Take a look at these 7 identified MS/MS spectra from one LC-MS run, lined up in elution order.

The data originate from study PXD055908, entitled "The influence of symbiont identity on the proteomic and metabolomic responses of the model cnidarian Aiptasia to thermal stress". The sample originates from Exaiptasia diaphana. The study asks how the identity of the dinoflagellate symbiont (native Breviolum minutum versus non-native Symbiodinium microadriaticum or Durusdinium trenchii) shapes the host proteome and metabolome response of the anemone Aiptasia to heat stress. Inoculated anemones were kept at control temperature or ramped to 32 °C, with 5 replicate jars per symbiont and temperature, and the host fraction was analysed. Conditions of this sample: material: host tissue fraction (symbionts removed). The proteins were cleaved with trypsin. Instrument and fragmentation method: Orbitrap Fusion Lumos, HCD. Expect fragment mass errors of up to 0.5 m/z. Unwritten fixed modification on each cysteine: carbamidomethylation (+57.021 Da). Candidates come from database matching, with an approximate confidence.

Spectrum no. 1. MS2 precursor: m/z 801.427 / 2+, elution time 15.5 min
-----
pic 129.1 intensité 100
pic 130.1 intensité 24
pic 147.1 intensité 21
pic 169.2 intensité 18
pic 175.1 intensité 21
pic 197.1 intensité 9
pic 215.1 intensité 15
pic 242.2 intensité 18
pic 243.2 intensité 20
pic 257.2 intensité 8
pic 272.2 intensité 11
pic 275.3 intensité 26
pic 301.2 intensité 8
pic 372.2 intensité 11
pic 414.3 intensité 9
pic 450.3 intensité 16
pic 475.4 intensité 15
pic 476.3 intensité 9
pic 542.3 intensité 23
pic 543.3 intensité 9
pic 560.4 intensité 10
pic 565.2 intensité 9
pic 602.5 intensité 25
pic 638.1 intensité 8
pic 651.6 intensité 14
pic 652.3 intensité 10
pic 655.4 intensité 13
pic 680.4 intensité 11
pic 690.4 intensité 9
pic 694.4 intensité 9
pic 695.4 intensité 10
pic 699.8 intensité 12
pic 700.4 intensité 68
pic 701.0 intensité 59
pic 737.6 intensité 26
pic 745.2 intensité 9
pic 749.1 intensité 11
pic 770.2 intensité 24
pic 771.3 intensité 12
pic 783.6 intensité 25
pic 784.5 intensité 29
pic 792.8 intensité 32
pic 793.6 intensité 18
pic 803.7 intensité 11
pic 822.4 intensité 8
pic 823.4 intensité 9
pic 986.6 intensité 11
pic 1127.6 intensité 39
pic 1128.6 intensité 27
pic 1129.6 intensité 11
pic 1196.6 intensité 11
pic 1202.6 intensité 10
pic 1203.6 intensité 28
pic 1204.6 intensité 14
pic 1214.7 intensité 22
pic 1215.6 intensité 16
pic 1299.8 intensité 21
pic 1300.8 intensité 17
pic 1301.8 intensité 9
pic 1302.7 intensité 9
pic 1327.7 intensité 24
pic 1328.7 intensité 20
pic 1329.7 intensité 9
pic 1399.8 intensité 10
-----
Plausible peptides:
- IEELERQNDSLKK (confidence 0.99)
Source protein: Uncharacterized protein (A0A913WWE5)
Ions assigned: 147.1 -> y1, 275.3 -> y2, 475.4 -> y4, 680.4 -> y11(2+), 745.2 -> y12(2+), 243.2 -> b2, 372.2 -> b3, 1127.6 -> b9, 1214.7 -> b10, 1327.7 -> b11, 129.1 -> y1-H2O, 257.2 -> y2-H2O, 1196.6 -> b10-H2O, 215.1 -> a2, 792.8 -> p-H2O(2+), 1128.6 -> b9 iso1, 1215.6 -> b10 iso1, 1328.7 -> b11 iso1

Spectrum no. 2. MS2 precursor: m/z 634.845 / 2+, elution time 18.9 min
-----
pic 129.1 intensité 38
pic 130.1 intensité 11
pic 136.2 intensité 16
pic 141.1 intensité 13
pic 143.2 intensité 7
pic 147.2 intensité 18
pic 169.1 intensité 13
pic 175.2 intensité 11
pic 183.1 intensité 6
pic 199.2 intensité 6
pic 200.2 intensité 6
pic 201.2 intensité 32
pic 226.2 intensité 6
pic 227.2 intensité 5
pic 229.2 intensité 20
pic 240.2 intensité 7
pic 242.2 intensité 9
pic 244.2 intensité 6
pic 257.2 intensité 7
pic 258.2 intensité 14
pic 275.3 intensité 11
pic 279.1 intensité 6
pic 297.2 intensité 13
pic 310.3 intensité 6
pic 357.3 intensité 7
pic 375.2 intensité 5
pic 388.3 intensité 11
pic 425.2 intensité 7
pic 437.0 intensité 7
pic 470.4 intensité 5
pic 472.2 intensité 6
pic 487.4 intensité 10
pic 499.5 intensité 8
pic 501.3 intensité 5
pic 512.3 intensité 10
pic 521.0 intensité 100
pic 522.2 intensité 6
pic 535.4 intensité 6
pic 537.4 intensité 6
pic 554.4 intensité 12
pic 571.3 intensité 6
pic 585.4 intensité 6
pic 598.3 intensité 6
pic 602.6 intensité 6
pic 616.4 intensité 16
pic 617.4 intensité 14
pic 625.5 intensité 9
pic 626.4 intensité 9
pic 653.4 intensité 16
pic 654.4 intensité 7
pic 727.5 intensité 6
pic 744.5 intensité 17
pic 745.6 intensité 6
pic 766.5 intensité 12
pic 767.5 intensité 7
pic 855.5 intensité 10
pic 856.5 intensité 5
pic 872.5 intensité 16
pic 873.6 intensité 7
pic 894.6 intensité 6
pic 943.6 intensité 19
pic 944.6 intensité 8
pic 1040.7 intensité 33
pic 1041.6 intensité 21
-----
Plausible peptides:
- VEPAQQEVIQK (confidence 0.99)
Ions assigned: 147.2 -> y1, 275.3 -> y2, 388.3 -> y3, 487.4 -> y4, 616.4 -> y5, 744.5 -> y6, 872.5 -> y7, 943.6 -> y8, 1040.7 -> y9, 521.0 -> y9(2+), 585.4 -> y10(2+), 229.2 -> b2, 653.4 -> b6, 129.1 -> y1-H2O, 257.2 -> y2-H2O, 258.2 -> y2-NH3, 470.4 -> y4-NH3, 598.3 -> y5-H2O, 727.5 -> y6-NH3, 855.5 -> y7-NH3, 201.2 -> a2, 654.4 -> b6 iso1, 745.6 -> y6 iso1, 856.5 -> y7-NH3 iso1, 873.6 -> y7 iso1, 944.6 -> y8 iso1, 1041.6 -> y9 iso1

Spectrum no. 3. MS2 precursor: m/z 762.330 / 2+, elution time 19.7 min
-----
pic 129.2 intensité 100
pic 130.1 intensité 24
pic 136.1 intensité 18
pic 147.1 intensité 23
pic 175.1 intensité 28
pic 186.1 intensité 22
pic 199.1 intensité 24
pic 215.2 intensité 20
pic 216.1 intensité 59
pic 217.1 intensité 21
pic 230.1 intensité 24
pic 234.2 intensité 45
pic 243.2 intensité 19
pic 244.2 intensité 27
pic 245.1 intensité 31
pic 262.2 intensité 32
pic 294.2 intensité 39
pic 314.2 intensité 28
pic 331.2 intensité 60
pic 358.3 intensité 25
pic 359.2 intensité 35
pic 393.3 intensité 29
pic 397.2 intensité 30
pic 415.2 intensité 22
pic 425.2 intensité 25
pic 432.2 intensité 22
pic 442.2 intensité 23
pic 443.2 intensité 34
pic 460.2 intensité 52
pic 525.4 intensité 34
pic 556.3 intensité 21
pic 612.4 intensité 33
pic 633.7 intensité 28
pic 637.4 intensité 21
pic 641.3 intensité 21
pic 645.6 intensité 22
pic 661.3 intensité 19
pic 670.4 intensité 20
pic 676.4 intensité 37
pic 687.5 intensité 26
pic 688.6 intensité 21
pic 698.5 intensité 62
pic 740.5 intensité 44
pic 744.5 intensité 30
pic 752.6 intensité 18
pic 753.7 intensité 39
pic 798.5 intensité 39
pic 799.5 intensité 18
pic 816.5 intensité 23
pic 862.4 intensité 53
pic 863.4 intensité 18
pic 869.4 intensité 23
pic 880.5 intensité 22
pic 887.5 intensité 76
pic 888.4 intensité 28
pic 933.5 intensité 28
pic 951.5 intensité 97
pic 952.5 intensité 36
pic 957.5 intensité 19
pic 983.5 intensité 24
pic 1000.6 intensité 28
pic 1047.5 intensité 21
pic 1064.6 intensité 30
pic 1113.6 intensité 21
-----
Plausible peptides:
- TNDEIAENDEVM(+15.99)K (confidence 0.99)
Source protein: Uncharacterized protein (A0A913XY70)
Ions assigned: 147.1 -> y1, 294.2 -> y2, 393.3 -> y3, 637.4 -> y5, 880.5 -> y7, 951.5 -> y8, 1064.6 -> y9, 216.1 -> b2, 331.2 -> b3, 460.2 -> b4, 887.5 -> b8, 129.2 -> y1-H2O, 933.5 -> y8-H2O, 1047.5 -> y9-NH3, 199.1 -> b2-NH3, 314.2 -> b3-NH3, 442.2 -> b4-H2O, 443.2 -> b4-NH3, 556.3 -> b5-NH3, 869.4 -> b8-H2O, 432.2 -> a4, 753.7 -> p-H2O(2+), 888.4 -> b8 iso1, 952.5 -> y8 iso1

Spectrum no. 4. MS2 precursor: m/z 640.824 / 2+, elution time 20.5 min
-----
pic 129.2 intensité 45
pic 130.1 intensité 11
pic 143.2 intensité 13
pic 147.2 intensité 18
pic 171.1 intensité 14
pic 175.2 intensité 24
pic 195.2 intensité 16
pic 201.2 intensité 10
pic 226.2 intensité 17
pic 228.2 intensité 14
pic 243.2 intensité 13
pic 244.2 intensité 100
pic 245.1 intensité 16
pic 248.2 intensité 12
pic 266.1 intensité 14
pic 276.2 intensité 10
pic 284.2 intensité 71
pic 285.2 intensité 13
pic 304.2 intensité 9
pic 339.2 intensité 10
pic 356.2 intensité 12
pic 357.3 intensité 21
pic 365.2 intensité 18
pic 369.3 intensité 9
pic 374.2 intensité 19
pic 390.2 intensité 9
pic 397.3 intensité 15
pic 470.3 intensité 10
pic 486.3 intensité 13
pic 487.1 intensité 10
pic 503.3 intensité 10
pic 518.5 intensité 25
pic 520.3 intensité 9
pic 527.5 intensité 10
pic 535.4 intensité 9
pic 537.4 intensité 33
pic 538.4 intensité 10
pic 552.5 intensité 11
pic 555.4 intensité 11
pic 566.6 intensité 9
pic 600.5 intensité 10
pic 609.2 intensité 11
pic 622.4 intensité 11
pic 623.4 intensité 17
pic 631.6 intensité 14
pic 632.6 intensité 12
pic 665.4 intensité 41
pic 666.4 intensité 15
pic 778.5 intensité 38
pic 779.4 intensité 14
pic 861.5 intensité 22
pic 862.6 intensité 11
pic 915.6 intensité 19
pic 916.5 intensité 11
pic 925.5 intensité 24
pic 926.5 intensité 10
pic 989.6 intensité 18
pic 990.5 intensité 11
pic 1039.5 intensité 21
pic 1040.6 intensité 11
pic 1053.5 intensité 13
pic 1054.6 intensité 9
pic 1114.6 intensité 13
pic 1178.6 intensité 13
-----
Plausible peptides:
- INQM(+15.99)IQYAQR (confidence 0.99)
Ions assigned: 175.2 -> y1, 374.2 -> y3, 537.4 -> y4, 665.4 -> y5, 778.5 -> y6, 925.5 -> y7, 1053.5 -> y8, 527.5 -> y8(2+), 228.2 -> b2, 356.2 -> b3, 503.3 -> b4, 520.3 -> y4-NH3, 339.2 -> b3-NH3, 486.3 -> b4-NH3, 538.4 -> y4 iso1, 666.4 -> y5 iso1, 779.4 -> y6 iso1, 926.5 -> y7 iso1, 1054.6 -> y8 iso1

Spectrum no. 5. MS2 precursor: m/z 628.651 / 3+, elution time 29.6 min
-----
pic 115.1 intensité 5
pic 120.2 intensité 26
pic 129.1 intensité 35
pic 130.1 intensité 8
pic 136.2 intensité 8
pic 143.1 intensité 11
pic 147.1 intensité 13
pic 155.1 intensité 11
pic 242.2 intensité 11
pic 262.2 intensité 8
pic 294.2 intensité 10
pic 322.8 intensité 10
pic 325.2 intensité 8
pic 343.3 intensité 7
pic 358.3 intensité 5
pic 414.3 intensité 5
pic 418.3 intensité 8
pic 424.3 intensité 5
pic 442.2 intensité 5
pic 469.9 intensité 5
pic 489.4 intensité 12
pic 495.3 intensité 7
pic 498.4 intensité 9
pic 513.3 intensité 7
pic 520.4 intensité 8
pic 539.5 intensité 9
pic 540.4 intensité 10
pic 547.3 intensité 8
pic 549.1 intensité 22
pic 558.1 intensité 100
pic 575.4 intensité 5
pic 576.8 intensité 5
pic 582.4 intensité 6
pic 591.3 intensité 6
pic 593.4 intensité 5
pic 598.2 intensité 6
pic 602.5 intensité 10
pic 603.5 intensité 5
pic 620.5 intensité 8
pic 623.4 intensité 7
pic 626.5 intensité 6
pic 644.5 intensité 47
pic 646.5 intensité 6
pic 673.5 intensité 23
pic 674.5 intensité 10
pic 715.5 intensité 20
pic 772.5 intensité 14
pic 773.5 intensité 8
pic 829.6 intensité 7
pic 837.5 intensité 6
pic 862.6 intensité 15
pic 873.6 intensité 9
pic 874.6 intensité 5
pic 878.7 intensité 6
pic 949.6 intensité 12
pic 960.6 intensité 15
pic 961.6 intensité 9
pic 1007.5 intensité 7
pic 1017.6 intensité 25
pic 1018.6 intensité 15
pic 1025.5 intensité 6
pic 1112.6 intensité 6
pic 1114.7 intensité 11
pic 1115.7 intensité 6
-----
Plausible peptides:
- KVDTSIKYQDDAPEFK (confidence 0.99)
Source protein: C2 domain-containing protein (A0A913YG55)
Ions assigned: 147.1 -> y1, 294.2 -> y2, 520.4 -> y4, 591.3 -> y5, 949.6 -> y8, 1112.6 -> y9, 878.7 -> y15(2+), 343.3 -> b3, 644.5 -> b6, 322.8 -> b6(2+), 772.5 -> b7, 129.1 -> y1-H2O, 325.2 -> b3-H2O, 513.3 -> b5-H2O, 120.2 -> imm. F, 136.2 -> imm. Y, 773.5 -> b7 iso1

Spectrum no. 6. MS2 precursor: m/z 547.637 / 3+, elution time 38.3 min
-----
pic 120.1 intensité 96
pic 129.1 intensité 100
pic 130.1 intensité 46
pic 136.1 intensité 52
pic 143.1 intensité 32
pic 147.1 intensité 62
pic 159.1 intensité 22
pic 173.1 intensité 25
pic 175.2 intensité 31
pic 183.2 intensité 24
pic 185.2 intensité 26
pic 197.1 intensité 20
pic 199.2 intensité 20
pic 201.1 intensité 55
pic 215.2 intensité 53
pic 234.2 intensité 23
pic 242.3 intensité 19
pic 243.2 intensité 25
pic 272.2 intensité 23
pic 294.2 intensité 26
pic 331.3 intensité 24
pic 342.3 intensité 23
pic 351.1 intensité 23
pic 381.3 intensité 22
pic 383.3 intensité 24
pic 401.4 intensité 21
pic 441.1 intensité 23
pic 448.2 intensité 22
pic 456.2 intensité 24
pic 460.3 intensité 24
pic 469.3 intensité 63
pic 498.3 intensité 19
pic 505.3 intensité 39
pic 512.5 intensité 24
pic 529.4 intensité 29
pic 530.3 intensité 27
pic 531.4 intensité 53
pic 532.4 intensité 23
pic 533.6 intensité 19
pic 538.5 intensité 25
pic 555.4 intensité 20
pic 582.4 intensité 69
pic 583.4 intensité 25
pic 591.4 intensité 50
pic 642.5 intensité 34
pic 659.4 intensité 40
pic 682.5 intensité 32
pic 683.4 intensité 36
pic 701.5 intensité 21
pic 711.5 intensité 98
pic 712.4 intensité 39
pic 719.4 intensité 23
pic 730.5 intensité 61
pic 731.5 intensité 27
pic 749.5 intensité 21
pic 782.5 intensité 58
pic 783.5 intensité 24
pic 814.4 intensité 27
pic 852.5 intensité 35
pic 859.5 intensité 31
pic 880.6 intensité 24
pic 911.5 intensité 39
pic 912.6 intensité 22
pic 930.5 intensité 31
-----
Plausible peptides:
- NRVVLEAEAQAEAIK (confidence 0.99)
Source protein: Band 7 domain-containing protein (A0A913XN71)
Ions assigned: 147.1 -> y1, 331.3 -> y3, 460.3 -> y4, 531.4 -> y5, 659.4 -> y6, 730.5 -> y7, 859.5 -> y8, 930.5 -> y9, 136.1 -> b2(2+), 469.3 -> b4, 582.4 -> b5, 711.5 -> b6, 782.5 -> b7, 911.5 -> b8, 591.4 -> b11(2+), 242.3 -> y2-H2O, 342.3 -> a3, 243.2 -> a2 or y2-NH3, 532.4 -> y5 iso1, 583.4 -> b5 iso1, 712.4 -> b6 iso1, 731.5 -> y7 iso1, 783.5 -> b7 iso1, 912.6 -> b8 iso1

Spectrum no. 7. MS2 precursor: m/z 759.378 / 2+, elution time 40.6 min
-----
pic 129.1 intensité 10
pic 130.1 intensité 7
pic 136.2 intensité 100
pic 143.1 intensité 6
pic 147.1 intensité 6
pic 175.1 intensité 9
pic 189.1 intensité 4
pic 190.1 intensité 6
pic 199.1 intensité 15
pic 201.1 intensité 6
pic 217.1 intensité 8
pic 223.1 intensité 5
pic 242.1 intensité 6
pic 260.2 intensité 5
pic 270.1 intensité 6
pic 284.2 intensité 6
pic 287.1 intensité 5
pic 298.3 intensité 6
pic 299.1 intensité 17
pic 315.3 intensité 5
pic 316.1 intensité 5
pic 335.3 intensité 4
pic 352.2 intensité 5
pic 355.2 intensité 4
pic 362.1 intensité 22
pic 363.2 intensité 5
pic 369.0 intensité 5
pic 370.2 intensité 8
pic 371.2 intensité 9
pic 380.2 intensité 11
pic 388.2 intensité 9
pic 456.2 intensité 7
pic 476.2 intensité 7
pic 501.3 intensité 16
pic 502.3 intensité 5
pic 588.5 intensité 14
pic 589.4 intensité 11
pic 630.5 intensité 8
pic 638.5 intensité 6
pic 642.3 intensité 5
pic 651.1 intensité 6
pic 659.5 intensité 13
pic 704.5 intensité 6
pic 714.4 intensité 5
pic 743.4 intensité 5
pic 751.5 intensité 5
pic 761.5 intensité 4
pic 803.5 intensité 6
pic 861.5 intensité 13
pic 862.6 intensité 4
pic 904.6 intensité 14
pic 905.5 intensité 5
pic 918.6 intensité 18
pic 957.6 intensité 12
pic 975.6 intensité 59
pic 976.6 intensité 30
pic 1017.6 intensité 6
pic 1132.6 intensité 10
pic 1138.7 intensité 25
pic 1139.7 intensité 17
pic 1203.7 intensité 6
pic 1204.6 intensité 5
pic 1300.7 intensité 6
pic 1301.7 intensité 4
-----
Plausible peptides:
- ESYYGGTTASLQLK (confidence 0.99)
Source protein: Rab GDP dissociation inhibitor (A0A913XNJ2)
Ions assigned: 147.1 -> y1, 260.2 -> y2, 388.2 -> y3, 501.3 -> y4, 588.5 -> y5, 659.5 -> y6, 861.5 -> y8, 918.6 -> y9, 975.6 -> y10, 1138.7 -> y11, 217.1 -> b2, 380.2 -> b3, 1017.6 -> b10, 129.1 -> y1-H2O, 242.1 -> y2-H2O, 370.2 -> y3-H2O, 371.2 -> y3-NH3, 957.6 -> y10-H2O, 199.1 -> b2-H2O, 362.1 -> b3-H2O, 189.1 -> a2, 352.2 -> a3, 136.2 -> imm. Y, 502.3 -> y4 iso1, 862.6 -> y8 iso1, 976.6 -> y10 iso1, 1139.7 -> y11 iso1